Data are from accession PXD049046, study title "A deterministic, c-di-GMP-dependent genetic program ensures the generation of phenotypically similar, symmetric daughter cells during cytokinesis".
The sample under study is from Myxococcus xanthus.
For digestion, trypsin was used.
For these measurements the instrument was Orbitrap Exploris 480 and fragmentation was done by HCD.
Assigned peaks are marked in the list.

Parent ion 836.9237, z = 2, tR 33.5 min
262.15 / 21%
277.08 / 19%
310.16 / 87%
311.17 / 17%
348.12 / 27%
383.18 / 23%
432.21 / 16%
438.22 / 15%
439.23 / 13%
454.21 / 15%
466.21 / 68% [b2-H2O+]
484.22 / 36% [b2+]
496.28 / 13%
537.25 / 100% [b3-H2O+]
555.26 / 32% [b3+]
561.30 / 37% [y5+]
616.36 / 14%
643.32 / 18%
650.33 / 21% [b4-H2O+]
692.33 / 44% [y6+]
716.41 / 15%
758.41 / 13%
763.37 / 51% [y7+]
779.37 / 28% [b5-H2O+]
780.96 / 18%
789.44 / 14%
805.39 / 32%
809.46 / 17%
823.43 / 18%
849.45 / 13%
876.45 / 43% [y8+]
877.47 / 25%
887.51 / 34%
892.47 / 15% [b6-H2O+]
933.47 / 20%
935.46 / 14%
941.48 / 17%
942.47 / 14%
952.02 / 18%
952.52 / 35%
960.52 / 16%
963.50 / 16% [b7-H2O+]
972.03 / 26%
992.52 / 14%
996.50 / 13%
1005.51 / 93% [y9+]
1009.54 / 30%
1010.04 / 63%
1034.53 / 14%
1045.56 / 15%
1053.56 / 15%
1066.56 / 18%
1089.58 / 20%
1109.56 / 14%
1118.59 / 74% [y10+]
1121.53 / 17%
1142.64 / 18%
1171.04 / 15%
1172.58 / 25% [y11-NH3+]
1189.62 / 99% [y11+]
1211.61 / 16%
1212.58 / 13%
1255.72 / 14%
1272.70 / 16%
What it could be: {"EK[+226.0776]AIELAMSAVER": "highly likely"}
PTMs: biotinylation on K2
Calculated mass: 1671.8324 Da
Mass error: +0.3 ppm
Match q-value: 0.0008
Stretches of unproven order: E1-K2, S9-R13